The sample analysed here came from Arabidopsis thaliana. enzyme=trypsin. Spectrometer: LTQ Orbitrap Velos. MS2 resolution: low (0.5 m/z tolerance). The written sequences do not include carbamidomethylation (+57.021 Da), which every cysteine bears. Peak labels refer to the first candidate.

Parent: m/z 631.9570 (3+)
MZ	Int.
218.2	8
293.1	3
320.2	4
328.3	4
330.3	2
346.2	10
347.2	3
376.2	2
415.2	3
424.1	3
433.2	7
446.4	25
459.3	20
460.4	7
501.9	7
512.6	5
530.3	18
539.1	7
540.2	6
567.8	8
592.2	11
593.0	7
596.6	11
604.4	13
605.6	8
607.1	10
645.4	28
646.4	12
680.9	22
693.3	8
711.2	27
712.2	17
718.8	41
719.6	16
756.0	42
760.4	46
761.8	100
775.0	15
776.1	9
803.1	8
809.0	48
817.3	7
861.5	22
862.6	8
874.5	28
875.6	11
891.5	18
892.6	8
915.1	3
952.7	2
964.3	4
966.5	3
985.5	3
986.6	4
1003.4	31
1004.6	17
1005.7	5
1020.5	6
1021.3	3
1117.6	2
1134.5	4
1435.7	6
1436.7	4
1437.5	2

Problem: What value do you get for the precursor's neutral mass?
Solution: M = (m/z − 1.00728) × 3 = 1892.849 Da.

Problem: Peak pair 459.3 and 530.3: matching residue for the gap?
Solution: Difference 71.0, in line with alanine (A) (residue mass 71.0).

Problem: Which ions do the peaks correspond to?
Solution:
y2 +AK 218.2
y3 +Q 346.2
y4 +L 459.3
y5 +A 530.3
y6 +D 645.4
y7 +D 760.4
y8 +M 891.5
y8 2+ 446.4
y9 +E 1020.5
y10 2+ +Y 592.2
y14 2+ 861.5
b3 +TAF 320.2
b4 +I 433.2
b6 +DY 711.2
b8 +YE 1003.4
b9 +M 1134.5
b9 2+ 567.8
b12 +DDA 1435.7
b13 2+ +L 775.0
y3-H2O 328.3
y9-H2O 2+ 501.9
b4-H2O 415.2
b6-H2O 693.3
b8-H2O 985.5
b15 2+ or b7 874.5
y4 iso1 460.4
y6 iso1 646.4
y8 iso1 892.6
b8 iso1 1004.6
b12 iso1 1436.7

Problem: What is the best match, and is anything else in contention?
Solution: TAFIDYYEMDDALQAK
Confidence: near certain, 99%
Competing matches: -

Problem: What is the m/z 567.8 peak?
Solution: m/z 567.8 = b9 2+; the first 9 residues (TAFIDYYEM), charge 2+.

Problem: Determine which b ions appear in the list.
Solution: b3, b4, b6, b8, b9, b12 and b13.